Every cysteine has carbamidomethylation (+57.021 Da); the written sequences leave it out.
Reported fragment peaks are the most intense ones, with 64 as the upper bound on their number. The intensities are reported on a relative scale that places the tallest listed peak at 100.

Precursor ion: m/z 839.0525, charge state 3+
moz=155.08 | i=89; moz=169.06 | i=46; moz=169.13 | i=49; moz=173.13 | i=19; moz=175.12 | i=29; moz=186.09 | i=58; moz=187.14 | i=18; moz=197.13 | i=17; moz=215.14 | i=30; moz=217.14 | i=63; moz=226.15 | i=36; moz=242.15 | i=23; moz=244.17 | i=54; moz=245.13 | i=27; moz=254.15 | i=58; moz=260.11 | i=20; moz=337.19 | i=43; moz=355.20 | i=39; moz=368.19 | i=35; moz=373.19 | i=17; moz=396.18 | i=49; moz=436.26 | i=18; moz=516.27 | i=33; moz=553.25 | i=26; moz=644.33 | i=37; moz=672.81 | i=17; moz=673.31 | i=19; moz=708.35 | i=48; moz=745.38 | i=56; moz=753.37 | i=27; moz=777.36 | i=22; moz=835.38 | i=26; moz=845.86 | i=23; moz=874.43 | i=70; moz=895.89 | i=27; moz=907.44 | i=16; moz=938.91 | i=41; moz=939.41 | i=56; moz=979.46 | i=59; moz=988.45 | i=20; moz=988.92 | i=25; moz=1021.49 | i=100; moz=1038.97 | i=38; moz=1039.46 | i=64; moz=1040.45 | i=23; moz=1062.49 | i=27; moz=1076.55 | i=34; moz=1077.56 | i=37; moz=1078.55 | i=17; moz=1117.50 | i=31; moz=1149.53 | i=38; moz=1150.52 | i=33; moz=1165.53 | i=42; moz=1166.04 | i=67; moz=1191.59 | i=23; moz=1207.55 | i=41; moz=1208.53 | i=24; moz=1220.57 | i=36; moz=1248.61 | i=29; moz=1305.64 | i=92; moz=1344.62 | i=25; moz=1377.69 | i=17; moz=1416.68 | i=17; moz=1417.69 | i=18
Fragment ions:
175.12,y1 +R
553.25,y4 +AFC
753.37,y6 +SI
979.46,y8 +PE
1150.52,y10 +GN
1207.55,y11 +G
1344.62,y12 +H
672.81,y12^2
845.86,y15^2 +CGE
938.91,y17^2 +SV
988.45,y18^2 +V
1038.97,y19^2 +T
1165.53,y22^2 +PGV
777.36,y22^3
186.09,b2 +GQ
1220.57,y23-H2O^2
169.06,b2-NH3
254.15,int. PGV
355.20,int. PGVT
673.31,y12^2 M+1
939.41,y17^2 M+1
1039.46,y19^2 M+1
1166.04,y22^2 M+1
Top candidate: GQPGVTVSVCGEHGGNPESIAFCR (0.99)
Modified residues: only the fixed ones
Formula: C104H163N33O36S2
Calculated mass: 2514.1380 Da
Precursor error: -0.9 ppm
Matched intensity: 38%
Bond coverage: 12 of 23
Source protein: Pyruvate, phosphate dikinase (ppdK, Q5LTQ4)
Taxon: Ruegeria pomeroyi
Residues whose order the peaks leave open: G1-Q2, P3-V5, S8-V9, C10-E12, G15-N16, P17-E18, S19-I20, A21-C23
Another precursor seems to contribute: LMQGGGLFETGAGGSAPK [z=2] - y2 244.17, b2 245.13, b3 373.19, y8 644.33, y9 745.38, y10 874.43, y11 1021.49, y15 1305.64

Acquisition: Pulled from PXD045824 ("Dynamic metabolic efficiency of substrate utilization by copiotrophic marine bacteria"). Organisms in this study: Alteromonas macleodii and Ruegeria pomeroyi DSS-3. The sample: strain: DSS-3; material: cells; medium: acetate. The proteins had been digested by trypsin. The measurements were made on Orbitrap Fusion.